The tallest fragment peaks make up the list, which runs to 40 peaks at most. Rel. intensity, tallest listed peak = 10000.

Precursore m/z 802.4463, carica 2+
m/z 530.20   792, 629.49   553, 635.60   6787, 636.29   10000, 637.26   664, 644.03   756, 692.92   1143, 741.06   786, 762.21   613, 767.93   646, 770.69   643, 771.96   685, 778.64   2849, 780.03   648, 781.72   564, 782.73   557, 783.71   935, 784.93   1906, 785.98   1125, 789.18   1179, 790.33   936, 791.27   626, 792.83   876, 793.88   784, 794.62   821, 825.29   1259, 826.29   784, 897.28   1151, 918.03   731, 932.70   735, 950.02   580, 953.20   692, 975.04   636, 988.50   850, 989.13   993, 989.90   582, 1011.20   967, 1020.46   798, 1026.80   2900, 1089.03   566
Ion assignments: 530.20 -> y4 | 629.49 -> y5 | 636.29 -> y11²⁺ | 762.21 -> b7-NH3 | 825.29 -> y7 | 826.29 -> y7+i
Rank 1: YGLPGYQPVVLIER
P(correct): 90%
Also possible: none close
Mods: none | Formula: C76H118N18O20 | Monoisotopic mass: 1602.8770 Da | Mass error: +0.7 ppm | Share of listed intensity explained: 27% | Bond coverage: 4 of 13 | Residues whose order the peaks leave open: Y1-L3, P4-Q7, P8-V9, L11-R14

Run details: Enzyme: trypsin. MS2 fragmentation method: CID. Expect fragment mass errors of up to 0.5 m/z.